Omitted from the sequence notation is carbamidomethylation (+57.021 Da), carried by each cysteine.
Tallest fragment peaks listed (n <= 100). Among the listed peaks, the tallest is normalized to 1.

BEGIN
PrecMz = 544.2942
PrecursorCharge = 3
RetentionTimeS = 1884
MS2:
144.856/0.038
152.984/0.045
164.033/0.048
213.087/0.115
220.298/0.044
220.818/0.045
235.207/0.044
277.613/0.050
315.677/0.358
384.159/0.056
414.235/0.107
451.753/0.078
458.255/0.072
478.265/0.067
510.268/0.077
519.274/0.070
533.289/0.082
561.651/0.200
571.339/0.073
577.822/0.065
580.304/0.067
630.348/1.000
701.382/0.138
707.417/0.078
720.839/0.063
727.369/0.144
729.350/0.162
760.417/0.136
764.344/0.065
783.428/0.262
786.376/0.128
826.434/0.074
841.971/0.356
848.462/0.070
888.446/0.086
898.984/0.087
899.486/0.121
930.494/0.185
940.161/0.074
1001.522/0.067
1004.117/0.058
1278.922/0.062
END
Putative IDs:
1. LKTDIPDFAPGDTLK: 90%
Mods: none
Elemental formula: C74H119N17O24
Monoisotopic mass: 1629.8614 Da
Share of listed intensity explained: 46%
Cleavages seen: 6 of 14
Species: Ferrimicrobium acidiphilum
Measured neutral mass: 1629.861 Da
Specificity: one end was not made by the enzyme
Explained peaks: 213.087: int(PD); 315.677: y(6)^2; 458.255: b(4); 533.289: y(5); 571.339: b(5); 630.348: y(6); 701.382: y(7); 783.428: b(7); 848.462: y(8); 930.494: b(8); 1001.522: b(9)

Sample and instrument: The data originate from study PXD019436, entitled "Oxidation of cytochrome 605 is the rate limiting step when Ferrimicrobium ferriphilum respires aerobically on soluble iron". The origin of the sample is Ferrimicrobium acidiphilum DSM 19497. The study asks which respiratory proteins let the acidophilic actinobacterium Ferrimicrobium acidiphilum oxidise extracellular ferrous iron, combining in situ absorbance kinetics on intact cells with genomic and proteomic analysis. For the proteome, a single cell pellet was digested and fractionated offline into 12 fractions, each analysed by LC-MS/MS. Experimental condition: strain: DSM 19497; material: cells. Proteolysis: trypsin. For these measurements the instrument was Orbitrap Fusion and fragmentation was done by HCD.